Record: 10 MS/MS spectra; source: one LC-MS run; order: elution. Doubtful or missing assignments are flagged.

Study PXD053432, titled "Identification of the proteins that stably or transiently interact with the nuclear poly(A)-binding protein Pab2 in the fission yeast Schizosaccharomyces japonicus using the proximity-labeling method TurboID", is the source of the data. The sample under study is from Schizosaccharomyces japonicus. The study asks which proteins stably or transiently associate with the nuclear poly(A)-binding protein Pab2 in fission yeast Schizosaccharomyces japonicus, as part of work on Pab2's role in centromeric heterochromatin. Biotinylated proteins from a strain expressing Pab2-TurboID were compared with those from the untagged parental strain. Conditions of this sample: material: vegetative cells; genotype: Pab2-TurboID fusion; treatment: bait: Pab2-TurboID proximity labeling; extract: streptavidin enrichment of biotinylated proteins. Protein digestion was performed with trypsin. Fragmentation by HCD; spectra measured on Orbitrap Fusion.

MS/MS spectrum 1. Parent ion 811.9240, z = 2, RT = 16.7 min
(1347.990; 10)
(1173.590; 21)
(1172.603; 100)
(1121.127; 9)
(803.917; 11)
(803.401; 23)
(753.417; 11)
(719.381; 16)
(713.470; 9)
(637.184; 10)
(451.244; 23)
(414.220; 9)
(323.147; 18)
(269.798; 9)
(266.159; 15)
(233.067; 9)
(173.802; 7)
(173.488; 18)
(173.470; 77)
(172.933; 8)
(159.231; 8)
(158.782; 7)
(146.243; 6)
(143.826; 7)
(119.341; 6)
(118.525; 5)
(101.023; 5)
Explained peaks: 414.220 y8^2; 1172.603 y11; 719.381 y13^2; 323.147 b3; 451.244 b4; 803.401 precursor-17^2; 266.159 internal-HK
Assignment: NAHKPFTGVQNNAPK (0.90)
Intensity explained: 45%; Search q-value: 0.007

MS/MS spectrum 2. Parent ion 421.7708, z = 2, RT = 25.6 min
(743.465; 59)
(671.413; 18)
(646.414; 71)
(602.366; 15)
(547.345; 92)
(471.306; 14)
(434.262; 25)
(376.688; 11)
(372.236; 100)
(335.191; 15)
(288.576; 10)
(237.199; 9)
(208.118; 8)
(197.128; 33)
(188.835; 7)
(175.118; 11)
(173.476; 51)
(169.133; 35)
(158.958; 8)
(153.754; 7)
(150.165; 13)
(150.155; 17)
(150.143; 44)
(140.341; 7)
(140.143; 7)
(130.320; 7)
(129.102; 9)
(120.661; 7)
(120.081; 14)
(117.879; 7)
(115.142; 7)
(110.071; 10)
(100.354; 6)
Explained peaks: 335.191 y3; 434.262 y4; 547.345 y5; 646.414 y6; 743.465 y7; 372.236 y7^2; 197.128 b2; 129.102 y1-18; 169.133 a2
Assignment: VPVLVSTK (0.99)
Intensity explained: 58%; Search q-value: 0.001

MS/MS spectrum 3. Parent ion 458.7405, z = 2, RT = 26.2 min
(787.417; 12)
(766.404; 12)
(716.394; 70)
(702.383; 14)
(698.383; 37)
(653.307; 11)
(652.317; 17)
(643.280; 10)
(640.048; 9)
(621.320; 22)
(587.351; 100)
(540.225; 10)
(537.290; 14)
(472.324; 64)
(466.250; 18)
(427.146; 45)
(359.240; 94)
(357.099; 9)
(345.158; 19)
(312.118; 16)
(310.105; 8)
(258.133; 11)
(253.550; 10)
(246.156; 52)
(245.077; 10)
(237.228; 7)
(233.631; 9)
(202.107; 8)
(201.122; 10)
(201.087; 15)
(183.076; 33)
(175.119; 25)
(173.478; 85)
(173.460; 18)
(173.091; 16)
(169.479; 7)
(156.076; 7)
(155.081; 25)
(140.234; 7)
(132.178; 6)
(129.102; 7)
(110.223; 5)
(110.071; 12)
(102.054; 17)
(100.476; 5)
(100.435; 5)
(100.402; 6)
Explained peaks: 175.119 y1; 246.156 y2; 359.240 y3; 472.324 y4; 587.351 y5; 716.394 y6; 201.087 b2; 698.383 y6-18; 183.076 b2-18; 312.118 b3-18; 427.146 b4-18; 540.225 b5-18; 102.054 a1; 173.091 a2; 245.077 internal-ED
Assignment: EAEDLLAR (0.99)
Intensity explained: 59%; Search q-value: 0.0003

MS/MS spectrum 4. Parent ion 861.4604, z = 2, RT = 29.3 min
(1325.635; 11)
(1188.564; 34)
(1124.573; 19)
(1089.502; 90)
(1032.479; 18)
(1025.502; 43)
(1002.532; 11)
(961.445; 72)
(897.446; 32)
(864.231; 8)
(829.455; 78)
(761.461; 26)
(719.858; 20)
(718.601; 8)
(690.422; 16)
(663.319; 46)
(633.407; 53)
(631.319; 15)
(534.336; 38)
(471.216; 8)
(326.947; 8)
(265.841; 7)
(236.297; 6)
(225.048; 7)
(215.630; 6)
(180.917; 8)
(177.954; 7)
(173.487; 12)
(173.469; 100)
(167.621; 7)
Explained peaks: 961.445 y10; 1032.479 y11; 1089.502 y12; 1188.564 y13; 1325.635 y14; 663.319 y14^2; 719.858 y15^2; 534.336 b5; 633.407 b6; 690.422 b7; 761.461 b8; 897.446 y10-64; 1025.502 y12-64; 1124.573 y13-64; 631.319 y14-64^2; 829.455 precursor-64^2
Assignment: VAIIHVGAPAGGM[+15.9949]NAATR (0.90)
Intensity explained: 75%; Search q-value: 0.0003

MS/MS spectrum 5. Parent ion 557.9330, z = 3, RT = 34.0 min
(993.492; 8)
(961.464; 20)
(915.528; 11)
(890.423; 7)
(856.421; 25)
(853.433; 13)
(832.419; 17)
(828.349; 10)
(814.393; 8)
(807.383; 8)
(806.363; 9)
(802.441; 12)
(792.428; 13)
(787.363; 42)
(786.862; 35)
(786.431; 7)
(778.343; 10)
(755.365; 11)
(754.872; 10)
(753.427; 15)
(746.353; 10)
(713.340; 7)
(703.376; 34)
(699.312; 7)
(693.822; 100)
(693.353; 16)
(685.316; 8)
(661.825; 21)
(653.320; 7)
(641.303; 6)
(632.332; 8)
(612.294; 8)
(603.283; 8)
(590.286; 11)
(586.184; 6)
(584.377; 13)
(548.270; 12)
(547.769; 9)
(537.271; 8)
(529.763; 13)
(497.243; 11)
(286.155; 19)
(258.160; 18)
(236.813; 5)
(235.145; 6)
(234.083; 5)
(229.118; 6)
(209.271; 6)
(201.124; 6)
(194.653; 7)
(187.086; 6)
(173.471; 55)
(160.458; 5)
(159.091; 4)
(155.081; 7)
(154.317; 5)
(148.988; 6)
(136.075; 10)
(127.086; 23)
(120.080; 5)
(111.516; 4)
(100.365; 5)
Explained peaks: 537.271 y5; 693.353 y7; 856.421 y8; 993.492 y9; 497.243 y9^2; 547.769 y10^2; 612.294 y11^2; 693.822 y12^2; 786.862 y13^2; 286.155 b2; 792.428 y8-64; 603.283 y11-18^2; 661.825 y12-64^2; 685.316 y12-17^2; 778.343 y13-17^2; 258.160 a2; 136.075 Y immonium; 159.091 W immonium; 787.363 y13^2 isotope
Assignment: VWYETHYGVVM[+15.9949]GSK (0.99)
Intensity explained: 45%; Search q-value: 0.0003

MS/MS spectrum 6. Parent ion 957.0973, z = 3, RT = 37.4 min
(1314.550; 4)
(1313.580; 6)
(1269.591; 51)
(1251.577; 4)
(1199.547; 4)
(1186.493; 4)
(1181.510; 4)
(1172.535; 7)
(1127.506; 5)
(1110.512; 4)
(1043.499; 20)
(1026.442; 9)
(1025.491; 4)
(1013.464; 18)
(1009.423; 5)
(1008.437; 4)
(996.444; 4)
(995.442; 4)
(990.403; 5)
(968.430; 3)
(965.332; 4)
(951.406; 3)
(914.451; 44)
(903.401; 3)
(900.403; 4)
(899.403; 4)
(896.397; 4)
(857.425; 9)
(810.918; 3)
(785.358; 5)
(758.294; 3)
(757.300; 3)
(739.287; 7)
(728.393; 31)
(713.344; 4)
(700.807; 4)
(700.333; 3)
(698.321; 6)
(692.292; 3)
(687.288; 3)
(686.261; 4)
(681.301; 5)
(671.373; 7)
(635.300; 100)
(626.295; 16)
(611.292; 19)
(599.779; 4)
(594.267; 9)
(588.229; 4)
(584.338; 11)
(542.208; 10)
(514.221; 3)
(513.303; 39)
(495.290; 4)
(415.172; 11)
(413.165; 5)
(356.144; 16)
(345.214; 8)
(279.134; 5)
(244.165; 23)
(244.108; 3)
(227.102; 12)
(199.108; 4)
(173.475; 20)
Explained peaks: 244.165 y2; 345.214 y3; 513.303 y5; 584.338 y6; 671.373 y7; 728.393 y8; 857.425 y9; 914.451 y10; 1043.499 y11; 1172.535 y12; 1269.591 y13; 635.300 y13^2; 244.108 b2; 415.172 b4; 611.292 b6; 698.321 b7; 785.358 b8; 1013.464 b10; 1127.506 b11; 1313.580 b13; 495.290 y5-18; 1025.491 y11-18; 1251.577 y13-18; 626.295 y13-18^2; 594.267 b6-17; 681.301 b7-17; 896.397 b9-18; 995.442 b10-18; 996.444 b10-17; 1181.510 b12-17; 951.406 precursor-17^3; 199.108 internal-TP; 227.102 internal-EP; 356.144 internal-EPE; 413.165 internal-PEEG; 542.208 internal-PEEGE
Assignment: GWGNPVSSEVNADSAEPEEGEGSAPATPK (0.99)
Intensity explained: 80%; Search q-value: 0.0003

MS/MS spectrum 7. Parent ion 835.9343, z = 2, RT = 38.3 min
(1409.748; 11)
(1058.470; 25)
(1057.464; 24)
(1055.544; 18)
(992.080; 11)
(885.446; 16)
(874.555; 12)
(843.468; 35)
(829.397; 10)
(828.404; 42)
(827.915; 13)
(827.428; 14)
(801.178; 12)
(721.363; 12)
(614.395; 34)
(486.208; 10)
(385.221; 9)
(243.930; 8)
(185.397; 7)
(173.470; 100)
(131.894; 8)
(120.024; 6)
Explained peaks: 614.395 y5; 843.468 y7; 1055.544 y9; 828.404 b7; 1057.464 b9; 385.221 y3-17; 827.428 precursor-17^2; 1058.470 b9 isotope
Assignment: SVSWRPDNDLVQVR (0.60); another sequence or form (0.40)

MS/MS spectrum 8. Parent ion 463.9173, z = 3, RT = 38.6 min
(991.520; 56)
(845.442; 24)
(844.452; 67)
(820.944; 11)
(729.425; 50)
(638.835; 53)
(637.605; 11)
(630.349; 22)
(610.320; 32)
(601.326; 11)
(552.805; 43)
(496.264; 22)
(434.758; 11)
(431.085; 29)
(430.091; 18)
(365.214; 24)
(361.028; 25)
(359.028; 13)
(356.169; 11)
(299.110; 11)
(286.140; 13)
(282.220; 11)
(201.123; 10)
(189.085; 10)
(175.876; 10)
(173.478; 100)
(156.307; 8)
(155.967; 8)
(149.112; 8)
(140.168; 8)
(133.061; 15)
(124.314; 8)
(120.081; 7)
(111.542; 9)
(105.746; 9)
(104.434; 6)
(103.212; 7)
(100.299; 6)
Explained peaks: 729.425 y6; 365.214 y6^2; 844.452 y7; 991.520 y8; 496.264 y8^2; 552.805 y9^2; 610.320 y10^2; 638.835 y11^2; 286.140 b3; 120.081 F immonium
Assignment: IGDLFDVRPTEK (0.99)
Intensity explained: 46%; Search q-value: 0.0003

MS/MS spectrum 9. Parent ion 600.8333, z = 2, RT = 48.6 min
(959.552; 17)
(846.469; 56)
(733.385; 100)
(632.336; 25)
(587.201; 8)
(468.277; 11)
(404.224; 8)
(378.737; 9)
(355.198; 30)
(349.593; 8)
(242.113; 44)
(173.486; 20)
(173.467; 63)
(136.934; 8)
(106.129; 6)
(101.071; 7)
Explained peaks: 632.336 y6; 733.385 y7; 846.469 y8; 959.552 y9; 242.113 b2; 355.198 b3; 468.277 b4; 101.071 Q immonium
Assignment: [+42.0106]-AQLITGTDLAR (0.90)
Intensity explained: 69%; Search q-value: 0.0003

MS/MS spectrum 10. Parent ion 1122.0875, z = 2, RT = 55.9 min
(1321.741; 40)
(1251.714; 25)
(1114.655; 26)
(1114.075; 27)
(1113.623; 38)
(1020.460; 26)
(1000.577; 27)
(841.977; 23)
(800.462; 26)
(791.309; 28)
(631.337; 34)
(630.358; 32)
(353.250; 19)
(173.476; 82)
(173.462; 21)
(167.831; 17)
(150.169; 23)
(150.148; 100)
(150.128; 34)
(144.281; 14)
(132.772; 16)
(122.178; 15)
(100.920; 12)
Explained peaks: 630.358 y6; 800.462 y8; 1000.577 y10; 1321.741 y13; 841.977 y16^2; 791.309 b8-18
Assignment: SGETADTFIAHLTVGINAGQLK (0.60); another sequence or form (0.40)